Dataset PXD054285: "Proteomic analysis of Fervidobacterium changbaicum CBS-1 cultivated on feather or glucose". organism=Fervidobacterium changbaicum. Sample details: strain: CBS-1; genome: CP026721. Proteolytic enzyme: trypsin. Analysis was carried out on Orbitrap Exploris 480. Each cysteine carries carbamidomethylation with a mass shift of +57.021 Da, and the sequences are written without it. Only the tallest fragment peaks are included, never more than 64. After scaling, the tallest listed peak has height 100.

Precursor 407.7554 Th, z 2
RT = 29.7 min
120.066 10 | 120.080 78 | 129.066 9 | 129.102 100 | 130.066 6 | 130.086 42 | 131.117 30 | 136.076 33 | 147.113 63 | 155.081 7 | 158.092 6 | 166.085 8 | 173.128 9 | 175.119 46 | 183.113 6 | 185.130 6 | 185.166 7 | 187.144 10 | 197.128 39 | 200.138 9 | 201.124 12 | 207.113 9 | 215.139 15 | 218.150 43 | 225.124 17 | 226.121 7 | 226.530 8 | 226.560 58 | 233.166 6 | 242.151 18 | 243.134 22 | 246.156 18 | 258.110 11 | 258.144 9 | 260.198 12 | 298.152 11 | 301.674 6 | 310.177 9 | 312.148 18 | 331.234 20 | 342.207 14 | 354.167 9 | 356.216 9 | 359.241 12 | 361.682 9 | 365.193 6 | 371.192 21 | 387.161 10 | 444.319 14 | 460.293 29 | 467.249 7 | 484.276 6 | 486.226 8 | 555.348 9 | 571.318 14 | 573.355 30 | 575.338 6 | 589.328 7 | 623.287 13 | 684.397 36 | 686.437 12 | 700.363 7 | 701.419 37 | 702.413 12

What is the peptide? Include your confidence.
  IQEIIAK	0.99

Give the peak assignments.
147.113 (y1) | 218.150 (y2) | 331.234 (y3) | 444.319 (y4) | 573.355 (y5) | 701.419 (y6) | 242.151 (b2) | 371.192 (b3) | 484.276 (b4) | 129.102 (y1-H2O) | 130.086 (y1-NH3) | 200.138 (y2-H2O) | 201.124 (y2-NH3) | 555.348 (y5-H2O) | 684.397 (y6-NH3) | 342.207 (y6-H2O(2+)) | 225.124 (b2-NH3) | 354.167 (b3-NH3) | 467.249 (b4-NH3) | 356.216 (EII internal)